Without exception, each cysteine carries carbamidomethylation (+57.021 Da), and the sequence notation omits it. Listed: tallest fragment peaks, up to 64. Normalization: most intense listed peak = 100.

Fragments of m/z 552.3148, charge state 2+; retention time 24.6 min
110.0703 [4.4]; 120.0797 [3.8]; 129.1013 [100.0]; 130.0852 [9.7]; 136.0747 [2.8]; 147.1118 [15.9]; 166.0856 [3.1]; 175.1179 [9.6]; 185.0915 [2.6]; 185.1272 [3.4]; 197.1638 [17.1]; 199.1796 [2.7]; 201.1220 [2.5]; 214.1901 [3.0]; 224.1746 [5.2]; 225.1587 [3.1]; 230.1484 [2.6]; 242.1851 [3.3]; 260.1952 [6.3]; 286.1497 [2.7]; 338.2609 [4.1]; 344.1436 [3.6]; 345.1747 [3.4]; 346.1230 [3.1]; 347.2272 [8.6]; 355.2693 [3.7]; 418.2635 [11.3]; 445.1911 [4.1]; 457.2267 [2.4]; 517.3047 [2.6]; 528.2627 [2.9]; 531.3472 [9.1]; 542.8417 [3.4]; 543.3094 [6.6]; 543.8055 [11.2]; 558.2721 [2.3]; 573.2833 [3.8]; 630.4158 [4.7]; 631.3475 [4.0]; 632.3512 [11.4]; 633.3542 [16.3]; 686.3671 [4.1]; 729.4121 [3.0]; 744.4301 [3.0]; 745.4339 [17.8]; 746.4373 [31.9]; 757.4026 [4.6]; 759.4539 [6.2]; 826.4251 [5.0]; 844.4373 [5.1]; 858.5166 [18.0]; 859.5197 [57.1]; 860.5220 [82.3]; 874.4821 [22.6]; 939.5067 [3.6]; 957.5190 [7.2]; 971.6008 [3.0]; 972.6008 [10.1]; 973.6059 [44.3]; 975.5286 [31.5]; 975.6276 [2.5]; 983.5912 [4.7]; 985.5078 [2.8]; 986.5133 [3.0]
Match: KTDEVIASLK
Estimated probability: 99%
Theoretical neutral mass: 1102.6234 Da
Bond coverage: 9 of 9
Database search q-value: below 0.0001
Source protein: DUF6377 domain-containing protein (Fjoh_4332, A5FBS1)
Residues: 417-426
Species: Flavobacterium johnsoniae
Stretches of unproven order: none
Peaks accounted for:
y1-H2O: 129.1013
y1-NH3: 130.0852
y1: 147.1118
b2: 230.1484
y2-H2O: 242.1851
y2: 260.1952
internal-DEV: 344.1436
b3: 345.1747
internal-TDE: 346.1230
y3: 347.2272
y4: 418.2635
internal-TDEV: 445.1911
internal-DEVI: 457.2267
y5: 531.3472
p-H2O(2+): 543.3094
p-NH3(2+): 543.8055
b5: 573.2833
y6: 630.4158
b6: 686.3671
a7: 729.4121
b7: 757.4026
y7: 759.4539
b8-H2O: 826.4251
b8: 844.4373
y8: 874.4821
b9-H2O: 939.5067
b9: 957.5190
y9: 975.5286

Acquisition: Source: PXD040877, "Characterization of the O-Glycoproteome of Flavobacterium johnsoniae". The biological material was derived from Flavobacterium johnsoniae UW101. Experimental condition: strain: UW101; material: soluble fraction; extract: SDS-PAGE gel bands, trypsin digest. Peptides were produced with trypsin as the protease. Spectra from Orbitrap Fusion Lumos.